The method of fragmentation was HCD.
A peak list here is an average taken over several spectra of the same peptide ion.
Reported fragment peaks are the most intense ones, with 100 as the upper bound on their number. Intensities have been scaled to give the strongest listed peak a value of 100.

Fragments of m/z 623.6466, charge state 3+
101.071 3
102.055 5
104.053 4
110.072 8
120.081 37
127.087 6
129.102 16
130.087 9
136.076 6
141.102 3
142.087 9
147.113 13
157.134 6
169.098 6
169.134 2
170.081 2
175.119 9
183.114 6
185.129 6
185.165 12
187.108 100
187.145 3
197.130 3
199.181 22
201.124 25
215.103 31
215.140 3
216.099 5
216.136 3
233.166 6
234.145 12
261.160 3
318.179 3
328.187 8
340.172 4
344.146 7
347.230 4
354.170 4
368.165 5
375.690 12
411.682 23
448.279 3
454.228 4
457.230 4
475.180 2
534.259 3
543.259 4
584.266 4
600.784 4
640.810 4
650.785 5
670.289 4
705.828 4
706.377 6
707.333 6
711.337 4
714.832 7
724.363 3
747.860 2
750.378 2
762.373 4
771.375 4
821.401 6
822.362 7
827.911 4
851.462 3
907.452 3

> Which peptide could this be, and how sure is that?
DVLIVEDIIDSGNTLSK plus a potassium ion in place of a proton (+37.956 Da), site not determined
ID confidence: firm

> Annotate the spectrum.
{"147.113": "y1", "234.145": "y2", "347.230": "y3", "448.279": "y4", "706.377": "y7", "821.401": "y8", "714.832": "y13++", "771.375": "y14++", "827.911": "y15++", "215.103": "b2", "328.187": "b3", "707.333": "b6", "822.362": "b7", "129.102": "y1-H2O", "130.087": "y1-NH3", "216.136": "y2-H2O", "705.828": "y13-H2O++", "762.373": "y14-H2O++", "187.108": "a2", "183.114": "int. LS-H2O", "187.145": "int. TL-CO", "197.130": "int. TL-H2O", "201.124": "int. LS", "215.140": "int. TL", "216.099": "int. NT", "457.230": "int. DIID"}

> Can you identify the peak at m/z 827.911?
The peak at m/z 827.911 is assigned to y15++, which represents the last 15 residues (LIVEDIIDSGNTLSK), charge 2+.